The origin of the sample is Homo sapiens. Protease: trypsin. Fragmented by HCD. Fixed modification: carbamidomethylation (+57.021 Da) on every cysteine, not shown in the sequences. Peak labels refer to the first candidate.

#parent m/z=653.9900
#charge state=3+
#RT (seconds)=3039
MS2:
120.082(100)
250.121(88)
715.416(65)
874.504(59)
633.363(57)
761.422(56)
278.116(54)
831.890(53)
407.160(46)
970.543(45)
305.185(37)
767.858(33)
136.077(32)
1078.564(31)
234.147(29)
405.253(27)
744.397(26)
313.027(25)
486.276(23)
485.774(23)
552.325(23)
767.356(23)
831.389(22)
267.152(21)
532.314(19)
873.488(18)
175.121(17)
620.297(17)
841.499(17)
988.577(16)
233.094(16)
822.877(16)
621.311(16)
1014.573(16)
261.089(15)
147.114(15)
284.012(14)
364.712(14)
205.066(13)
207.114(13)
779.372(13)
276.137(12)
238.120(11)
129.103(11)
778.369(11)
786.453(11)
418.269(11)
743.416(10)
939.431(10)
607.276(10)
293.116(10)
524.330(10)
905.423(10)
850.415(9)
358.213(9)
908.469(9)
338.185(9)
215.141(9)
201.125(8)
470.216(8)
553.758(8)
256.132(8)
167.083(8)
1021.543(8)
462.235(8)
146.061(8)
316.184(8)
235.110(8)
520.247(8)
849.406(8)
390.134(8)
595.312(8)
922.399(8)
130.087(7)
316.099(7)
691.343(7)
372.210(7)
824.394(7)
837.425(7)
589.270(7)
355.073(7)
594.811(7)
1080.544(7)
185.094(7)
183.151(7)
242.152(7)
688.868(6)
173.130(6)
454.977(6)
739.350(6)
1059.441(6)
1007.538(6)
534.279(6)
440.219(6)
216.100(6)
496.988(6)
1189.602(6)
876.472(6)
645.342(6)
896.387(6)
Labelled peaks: 147.114 y1, 234.147 y2, 305.185 y3, 418.269 y4, 532.314 y5, 633.363 y6, 761.422 y7, 874.504 y8, 1021.543 y9, 1078.564 y10, 278.116 b2, 407.160 b3, 520.247 b4, 607.276 b5, 939.431 b8, 129.103 y1-H2O, 130.087 y1-NH3, 201.125 y4-NH3^2+, 743.416 y7-H2O, 744.397 y7-NH3, 372.210 y7-H2O^2+, 1014.573 y10-CH4SO, 1189.602 y11-NH3, 594.811 y11-H2O^2+, 261.089 b2-NH3, 390.134 b3-NH3, 589.270 b5-H2O, 922.399 b8-NH3, 250.121 a2, 205.066 int(GM[Oxidation]), 207.114 int(SF-CO), 216.100 int(TN), 235.110 int(SF), 242.152 int(IQ), 276.137 int(FQ), 293.116 int(YE), 120.082 F immonium, 136.077 Y immonium, 595.312 y11-H2O^2+ isotope
Leading candidate: NYELSFQGM[Oxidation]IQTNIASK
How sure: 99%
Monoisotopic mass: 1958.9408 Da | Bond coverage: 14 of 16 | Source protein: Zinc finger CCCH-type antiviral protein 1 (ZC3HAV1, Q7Z2W4) | Protein positions: 658-674 | Taxon: Homo sapiens | Neutral mass: 1958.948 Da | Residues whose order the peaks leave open: N1-Y2, F6-Q7